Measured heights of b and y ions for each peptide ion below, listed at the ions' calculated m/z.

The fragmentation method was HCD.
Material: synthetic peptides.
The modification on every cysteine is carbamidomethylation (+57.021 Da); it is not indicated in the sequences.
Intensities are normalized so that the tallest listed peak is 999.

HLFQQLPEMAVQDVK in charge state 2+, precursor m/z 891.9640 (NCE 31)
251.150:999 b2
1016.508:959 y9
767.420:619 b6
654.336:310 b5
246.181:270 y2
1129.592:240 y10
1532.778:240 y13
489.267:200 y4
398.219:190 b3
526.277:170 b4
1195.593:170 b10
588.335:150 y5
147.113:130 y1
993.515:120 b8
361.208:110 y3
659.372:110 y6
1257.651:100 y11
1294.661:100 b11
598.300:90 b10++
1124.556:90 b9
790.413:80 y7
1385.709:70 y12
562.781:60 b9++
497.261:50 b8++
769.377:50 b13++
1537.747:50 b13
919.455:30 y8
1645.862:20 y14
1422.720:10 b12

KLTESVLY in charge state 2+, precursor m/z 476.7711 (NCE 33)
182.081:999 y1
658.377:500 b6
295.165:210 y2
771.461:150 b7
559.309:140 b5
472.277:60 b4
242.186:50 b2
343.234:40 b3

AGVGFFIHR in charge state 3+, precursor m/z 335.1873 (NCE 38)
175.119:999 y1
572.330:729 y4
312.178:689 y2
425.262:679 y3
776.420:310 y6
129.066:160 b2
719.399:70 y5
286.669:50 y4++
156.593:40 y2++
213.135:30 y3++
285.156:10 b4
360.203:10 y5++

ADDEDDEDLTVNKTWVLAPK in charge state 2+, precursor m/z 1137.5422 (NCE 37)
244.166:999 y2
315.203:280 y3
302.098:240 b3
147.113:200 y1
428.287:130 y4
187.071:110 b2
546.168:110 b5
905.264:100 b8
431.141:90 b4
814.482:80 y7
527.355:70 y5
661.195:70 b6
1256.736:70 y11
713.434:60 y6
1155.688:60 y10
1056.620:50 y9
790.237:40 b7
1747.729:30 b15
1018.348:20 b9

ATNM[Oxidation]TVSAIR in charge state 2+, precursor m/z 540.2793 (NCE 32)
646.388:999 y6
446.272:859 y4
545.341:739 y5
793.424:330 y7
907.467:260 y8
175.119:230 y1
173.092:200 b2
359.240:170 y3
287.135:140 b3
454.237:130 y8++
288.203:110 y2
397.215:70 y7++
434.170:70 b4
504.761:50 y9++
535.218:20 b5

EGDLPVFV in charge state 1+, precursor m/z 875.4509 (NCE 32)
461.276:999 y4
265.155:919 y2
302.098:639 b3
512.235:340 b5
611.304:130 b6
415.182:110 b4
758.372:80 b7
364.223:40 y3
574.360:40 y5

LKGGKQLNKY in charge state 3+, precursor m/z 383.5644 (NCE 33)
310.176:999 y2
182.081:928 y1
454.253:833 y8++
424.219:547 y3
518.301:404 y9++
537.303:309 y4
612.383:309 b6
907.500:238 y8
665.362:214 y5
242.186:166 b2
356.229:166 b4

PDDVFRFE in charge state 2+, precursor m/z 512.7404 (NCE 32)
927.421:999 y7
812.394:609 y6
598.298:350 y4
697.367:300 y5
328.114:230 b3
213.087:160 b2
148.060:60 y1
451.230:60 y3
365.680:50 b6++
295.129:30 y2
427.182:20 b4
730.352:20 b6

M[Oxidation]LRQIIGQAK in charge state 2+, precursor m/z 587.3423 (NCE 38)
147.113:999 y1
218.150:899 y2
658.370:799 b5
828.476:529 b7
403.230:509 y4
545.286:380 b4
771.455:290 b6
956.535:240 b8
329.689:160 b5++
516.314:140 y5
417.228:110 b3
1027.572:90 b9
346.208:80 y3
513.825:80 y9++
629.398:70 y6
757.457:60 y7
913.558:60 y8
261.127:40 b2
457.283:40 y8++

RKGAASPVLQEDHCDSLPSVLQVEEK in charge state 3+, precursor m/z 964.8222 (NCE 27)
932.952:999 b17++
1028.562:579 y9
832.894:270 b15++
695.365:220 b13++
1131.071:200 b21++
820.901:190 y14++
1074.529:190 b20++
276.155:180 y2
1252.664:170 b12
1195.100:160 b22++
504.266:150 y4
405.198:140 y3
745.409:140 y6
775.381:140 b14++
1373.677:140 b25++
876.410:110 b16++
1309.156:110 b24++
147.113:100 y1
626.836:100 b12++
878.415:100 y15++
1137.637:100 b11
1228.678:100 y11
632.325:90 y5
1503.736:80 y13
1024.995:70 b19++
1343.705:70 y12
1008.595:60 b10
942.936:50 y16++
981.479:50 b18++